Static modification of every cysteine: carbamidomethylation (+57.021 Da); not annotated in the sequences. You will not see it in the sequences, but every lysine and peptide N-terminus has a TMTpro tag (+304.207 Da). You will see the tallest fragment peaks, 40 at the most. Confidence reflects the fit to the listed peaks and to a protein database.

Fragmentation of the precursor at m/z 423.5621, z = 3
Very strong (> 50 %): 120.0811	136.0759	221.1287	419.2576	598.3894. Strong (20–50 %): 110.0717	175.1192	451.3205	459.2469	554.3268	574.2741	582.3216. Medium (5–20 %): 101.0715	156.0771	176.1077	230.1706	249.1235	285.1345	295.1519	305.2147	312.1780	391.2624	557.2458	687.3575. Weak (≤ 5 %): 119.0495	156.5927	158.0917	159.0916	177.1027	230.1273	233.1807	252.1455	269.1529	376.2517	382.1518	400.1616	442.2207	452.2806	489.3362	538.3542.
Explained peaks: y1 = 175.1192, y2 = 312.1780, y2^2 = 156.5927, y3 = 459.2469, y3^2 = 230.1273, y4 = 574.2741, y5 = 687.3575, b1 = 419.2576, b2 = 582.3216, y1-17 = 158.0917, y2-17 = 295.1519, y3-17 = 442.2207, y4-17 = 557.2458, a1 = 391.2624, a2 = 554.3268, internal FH = 285.1345, internal DFH = 400.1616, imm H = 110.0717, imm F = 120.0811, imm Y = 136.0759, tag ion = 305.2147
Candidate sequences:
1) NYLDFHR | 99%
PTMs: only the fixed ones
Molecular formula: C52[13C]7H86N14[15N]2O15
Calculated mass: 1267.6634 Da
Error: +0.8 ppm
Explained intensity: 67%
Species: Homo sapiens
Precursor neutral mass: 1267.664 Da
Peptide ends: one end was not made by the enzyme
Residues whose order the peaks leave open: none

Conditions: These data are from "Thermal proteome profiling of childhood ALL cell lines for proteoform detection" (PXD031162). The sample was obtained from Homo sapiens. The sample: material: cells; health: childhood B cell precursor acute lymphoblastic leukemia; extract: soluble protein after heat treatment; fraction: 55. Digestion of the proteins employed trypsin. The measurements used Q Exactive HF as the mass spectrometer and HCD for fragmentation.